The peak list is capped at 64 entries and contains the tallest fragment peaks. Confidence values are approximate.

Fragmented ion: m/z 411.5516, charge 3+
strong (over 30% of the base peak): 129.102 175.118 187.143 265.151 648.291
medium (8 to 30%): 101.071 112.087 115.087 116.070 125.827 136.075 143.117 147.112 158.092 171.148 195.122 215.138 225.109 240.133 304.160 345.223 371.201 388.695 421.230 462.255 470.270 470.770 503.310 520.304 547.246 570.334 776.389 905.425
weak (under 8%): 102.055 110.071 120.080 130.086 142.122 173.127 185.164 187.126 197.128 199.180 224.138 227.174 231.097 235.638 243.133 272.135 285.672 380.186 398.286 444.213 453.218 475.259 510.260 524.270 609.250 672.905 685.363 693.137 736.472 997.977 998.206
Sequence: TLIEKTNEER (0.99)
PTMs: none | Matched intensity: 39% | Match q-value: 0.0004 | From protein: Clusterin (CLU, P10909) | Taxon: Homo sapiens | Order not fixed by the main ion series: T1-L2, N7-E8
Matched peaks: 175.118 (y1), 304.160 (y2), 547.246 (y4), 648.291 (y5), 776.389 (y6), 388.695 (y6++), 905.425 (y7), 453.218 (y7++), 215.138 (b2), 158.092 (y1-NH3), 380.186 (y6-NH3++), 444.213 (y7-H2O++), 197.128 (b2-H2O), 187.143 (a2), 102.055 (imm(E)), 112.087 (imm(R-NH3))

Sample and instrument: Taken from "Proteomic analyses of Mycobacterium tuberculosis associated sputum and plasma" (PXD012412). Species in the dataset: Mycobacterium tuberculosis and Homo sapiens. The sample: extract: FASP tryptic digest. Peptides were generated by digestion with trypsin. How were the spectra acquired? On Q Exactive, using HCD.